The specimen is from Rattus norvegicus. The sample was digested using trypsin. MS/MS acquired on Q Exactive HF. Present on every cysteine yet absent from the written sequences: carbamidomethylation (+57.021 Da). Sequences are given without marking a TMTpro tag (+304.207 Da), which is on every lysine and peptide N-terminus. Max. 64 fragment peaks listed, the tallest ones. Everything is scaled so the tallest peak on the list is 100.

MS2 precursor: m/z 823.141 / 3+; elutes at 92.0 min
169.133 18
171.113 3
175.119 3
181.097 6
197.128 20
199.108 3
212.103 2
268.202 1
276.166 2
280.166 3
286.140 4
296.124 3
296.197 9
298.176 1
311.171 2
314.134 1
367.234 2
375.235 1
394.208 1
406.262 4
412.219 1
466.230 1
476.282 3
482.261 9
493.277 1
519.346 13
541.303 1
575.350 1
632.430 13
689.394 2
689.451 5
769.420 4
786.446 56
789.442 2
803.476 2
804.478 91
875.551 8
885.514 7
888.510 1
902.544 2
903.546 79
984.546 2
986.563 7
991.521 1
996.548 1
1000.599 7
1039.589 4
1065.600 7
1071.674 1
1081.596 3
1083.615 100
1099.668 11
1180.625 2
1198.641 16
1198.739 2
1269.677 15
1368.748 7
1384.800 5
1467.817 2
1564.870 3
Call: TLLGDVPVVADPTVPNVTVTR (99%)
Formula: C104[13C]7H188N26[15N]2O34; Calculated mass: 2466.4018 Da; Intensity explained: 96%; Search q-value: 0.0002; From protein: Rho GDP dissociation inhibitor beta (Arhgdib, A0A8I5ZXI2); Location: 93-113; Protein's organism: Rattus norvegicus; Precursor neutral mass: 2466.401 Da; Order taken from the database: none
Fragment matches: 169.13: VP-28 internal; 171.11: LG internal; 175.12: y1; 181.10: PT-18 internal; 197.13: VP internal; 199.11: PT internal; 212.10: PN internal; 276.17: y2; 280.17: PTV-18 internal; 286.14: LGD internal; 296.12: DPT-18 internal; 296.20: VPV internal; 298.18: PTV internal; 311.17: VPN internal; 314.13: DPT internal; 367.23: PVVA internal; 375.24: y3; 406.26: b1; 412.22: TVPN internal; 476.28: y4; 482.26: PVVAD internal; 519.35: b2; 575.35: y5; 632.43: b3; 689.39: y6; 689.45: b4; 769.42: y7-17; 786.45: y7; 804.48: b5; 875.55: a6; 885.51: y8; 903.55: b6; 986.56: y9; 1000.60: b7; 1065.60: y10-18; 1071.67: a8; 1083.62: y10; 1099.67: b8; 1180.63: y11-18; 1198.64: y11; 1198.74: b9; 1269.68: y12; 1368.75: y13; 1384.80: b11; 1467.82: y14; 1564.87: y15
Another precursor seems to contribute: GEQLGVVTNWPPSLEAALQR [z=3] - 789.44: b5; 888.51: b6; 984.55: y9; 1081.60: y10